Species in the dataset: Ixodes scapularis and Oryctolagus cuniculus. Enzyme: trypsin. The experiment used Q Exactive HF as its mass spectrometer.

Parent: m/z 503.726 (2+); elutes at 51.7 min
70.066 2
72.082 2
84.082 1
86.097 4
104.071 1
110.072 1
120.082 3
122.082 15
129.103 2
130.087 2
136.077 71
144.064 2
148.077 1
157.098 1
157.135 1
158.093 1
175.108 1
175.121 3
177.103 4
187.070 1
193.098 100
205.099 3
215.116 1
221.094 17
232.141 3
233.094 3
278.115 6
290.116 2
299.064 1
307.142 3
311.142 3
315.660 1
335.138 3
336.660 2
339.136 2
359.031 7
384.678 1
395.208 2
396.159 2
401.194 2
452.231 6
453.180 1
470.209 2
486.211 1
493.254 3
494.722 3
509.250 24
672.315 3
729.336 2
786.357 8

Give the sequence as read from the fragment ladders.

Given a precursor m/z of 503.726 and a charge of 2+, the neutral mass equals 1005.437 Da.

Reading from the C-terminal end, the y series starts at water plus a proton (19.018):
y1 175.121: +156.103 = R
y2 232.141: +57.020 = G
y3 395.208: +163.067 = Y
y4 452.231: +57.023 = G
y5 509.250: +57.019 = G
y6 672.315: +163.065 = Y
y7 729.336: +57.021 = G
y8 786.357: +57.021 = G
How far from the last y ion to MH+? 220.09 = a gap, perhaps G + Y

The b series goes from the N-terminus, and its starting value is a proton (1.007):
b2 221.094: +220.087 = a gap, perhaps G + Y
b3 278.115: +57.021 = G
b4 335.138: +57.023 = G

That gives <gap 220.087>GGYGGYGR; these steps do not settle the rest.

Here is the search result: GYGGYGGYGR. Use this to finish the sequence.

GY weighs 220.085, for the gap of 220.087.
Total: 1005.430 Da calculated, 1005.437 Da from the precursor.

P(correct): 0.99
Marked peaks: [(136.077, "imm(Y)"), (158.093, "y1-NH3"), (175.121, "y1"), (193.098, "a2"), (215.116, "y2-NH3"), (221.094, "b2"), (232.141, "y2"), (278.115, "b3"), (307.142, "a4"), (335.138, "b4"), (336.660, "y6 2+"), (395.208, "y3"), (452.231, "y4"), (494.722, "p-H2O 2+"), (509.250, "y5"), (672.315, "y6"), (729.336, "y7"), (786.357, "y8")]